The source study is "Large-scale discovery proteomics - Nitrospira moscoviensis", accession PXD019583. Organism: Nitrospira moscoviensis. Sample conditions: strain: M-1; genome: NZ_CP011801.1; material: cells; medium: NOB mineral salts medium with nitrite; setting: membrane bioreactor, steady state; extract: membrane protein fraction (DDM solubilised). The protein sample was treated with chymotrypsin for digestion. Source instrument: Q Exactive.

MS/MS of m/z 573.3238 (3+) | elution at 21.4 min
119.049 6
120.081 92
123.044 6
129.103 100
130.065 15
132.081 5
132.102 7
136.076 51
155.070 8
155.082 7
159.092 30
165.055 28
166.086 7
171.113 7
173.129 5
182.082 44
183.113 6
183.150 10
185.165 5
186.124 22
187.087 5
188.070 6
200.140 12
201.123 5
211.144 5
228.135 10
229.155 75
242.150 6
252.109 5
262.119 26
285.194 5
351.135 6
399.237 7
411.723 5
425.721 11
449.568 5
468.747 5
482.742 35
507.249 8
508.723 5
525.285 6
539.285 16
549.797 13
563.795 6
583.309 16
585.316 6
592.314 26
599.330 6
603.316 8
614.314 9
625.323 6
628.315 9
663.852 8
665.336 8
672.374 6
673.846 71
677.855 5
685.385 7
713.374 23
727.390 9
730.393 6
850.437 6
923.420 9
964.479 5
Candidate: RLEWQHNIQVGKPL - confident
Chemical formula: C78H124N24O20; Monoisotopic mass: 1716.9424 Da; Precursor error: +4.2 ppm; Matched intensity: 25%; Backbone bonds with an ion: 9 of 13; Source protein: Putative Vitamin B12 transporter BtuB (NITMOv2_1830, A0A0K2GBC1); Organism: Nitrospira moscoviensis; Cleavage: one end was not made by the enzyme; Stretches of unproven order: R1-E3, V10-K12
Ion assignments: 132.102: y1; 229.155: y2; 399.237: b3; 585.316: b4; 713.374: b5; 850.437: b6; 425.721: b6^2; 964.479: b7; 482.742: b7^2; 539.285: b8^2; 603.316: b9^2; 211.144: y2-H2O; 685.385: a5; 285.194: internal VGK; 159.092: immonium W